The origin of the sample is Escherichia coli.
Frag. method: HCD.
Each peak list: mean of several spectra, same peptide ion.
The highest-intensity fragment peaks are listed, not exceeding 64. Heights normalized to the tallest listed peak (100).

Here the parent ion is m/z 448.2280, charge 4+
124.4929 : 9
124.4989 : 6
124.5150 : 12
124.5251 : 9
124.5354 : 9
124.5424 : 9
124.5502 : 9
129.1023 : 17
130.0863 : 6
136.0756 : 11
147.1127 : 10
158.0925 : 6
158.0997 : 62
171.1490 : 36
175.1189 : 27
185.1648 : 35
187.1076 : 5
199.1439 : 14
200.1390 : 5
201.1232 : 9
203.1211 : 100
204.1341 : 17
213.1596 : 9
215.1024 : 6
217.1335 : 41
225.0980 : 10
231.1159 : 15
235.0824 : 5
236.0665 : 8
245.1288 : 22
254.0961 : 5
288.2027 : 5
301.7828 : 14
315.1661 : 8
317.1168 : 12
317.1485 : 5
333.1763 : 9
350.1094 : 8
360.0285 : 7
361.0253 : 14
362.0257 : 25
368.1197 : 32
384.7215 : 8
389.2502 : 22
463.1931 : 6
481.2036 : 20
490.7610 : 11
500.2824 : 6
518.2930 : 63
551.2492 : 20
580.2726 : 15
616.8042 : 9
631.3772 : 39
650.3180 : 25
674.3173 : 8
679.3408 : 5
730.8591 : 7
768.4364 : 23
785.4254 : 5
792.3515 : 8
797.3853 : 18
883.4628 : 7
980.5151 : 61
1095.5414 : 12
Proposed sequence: MVVLDHDPDHIETLR - 0.99
PTMs: none
Chemical formula: C77H124N22O25S
Bonds covered: 13 of 14
Protein: Glutathione-regulated potassium-efflux system protein KefC (kefC, P03819)
Residues the ladder does not order: M1-V2
Labelled peaks: y1-NH3 = 158.0925; internal-VV-CO = 171.1490; y1 = 175.1189; internal-VL-CO = 185.1648; internal-VV = 199.1439; a2 = 203.1211; internal-VL = 213.1596; b2 = 231.1159; y2 = 288.2027; internal-DHD = 368.1197; y6++ = 384.7215; y3 = 389.2502; internal-LDHD = 481.2036; y8++ = 490.7610; y4-H2O = 500.2824; y4 = 518.2930; y10++ = 616.8042; y5 = 631.3772; y11++ = 674.3173; y12++ = 730.8591; y6 = 768.4364; y7 = 883.4628; y8 = 980.5151; y9 = 1095.5414